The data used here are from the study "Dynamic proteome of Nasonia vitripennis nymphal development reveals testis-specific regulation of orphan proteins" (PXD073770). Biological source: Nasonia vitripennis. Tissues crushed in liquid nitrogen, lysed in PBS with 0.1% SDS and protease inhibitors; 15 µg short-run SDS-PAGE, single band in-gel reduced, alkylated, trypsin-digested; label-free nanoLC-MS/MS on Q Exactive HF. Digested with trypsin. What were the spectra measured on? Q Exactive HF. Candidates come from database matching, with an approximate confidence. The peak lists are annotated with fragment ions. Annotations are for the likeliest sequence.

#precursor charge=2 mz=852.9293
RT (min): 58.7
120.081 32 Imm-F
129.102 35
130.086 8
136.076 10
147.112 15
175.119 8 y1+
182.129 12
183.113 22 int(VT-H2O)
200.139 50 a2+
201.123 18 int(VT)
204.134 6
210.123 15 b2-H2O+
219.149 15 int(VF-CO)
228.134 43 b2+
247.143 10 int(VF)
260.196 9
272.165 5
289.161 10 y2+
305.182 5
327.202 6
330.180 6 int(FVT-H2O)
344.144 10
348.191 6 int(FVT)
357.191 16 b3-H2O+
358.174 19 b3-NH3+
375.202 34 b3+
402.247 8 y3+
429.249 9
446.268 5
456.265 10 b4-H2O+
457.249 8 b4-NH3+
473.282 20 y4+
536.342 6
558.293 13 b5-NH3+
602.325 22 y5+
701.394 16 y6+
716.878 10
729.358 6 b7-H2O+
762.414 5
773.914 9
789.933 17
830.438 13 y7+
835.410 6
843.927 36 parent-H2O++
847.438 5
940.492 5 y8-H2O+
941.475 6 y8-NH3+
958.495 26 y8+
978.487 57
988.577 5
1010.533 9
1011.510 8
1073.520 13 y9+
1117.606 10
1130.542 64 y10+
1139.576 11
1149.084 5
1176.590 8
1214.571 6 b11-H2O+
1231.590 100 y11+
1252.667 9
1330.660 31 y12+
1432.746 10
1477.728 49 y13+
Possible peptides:
  QVFVTGDQEVEALNR - very high
Mods: none | Elemental formula: C73H117N21O26 | Explained intensity: 70% | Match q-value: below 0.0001 | Neutral mass: 1703.844 Da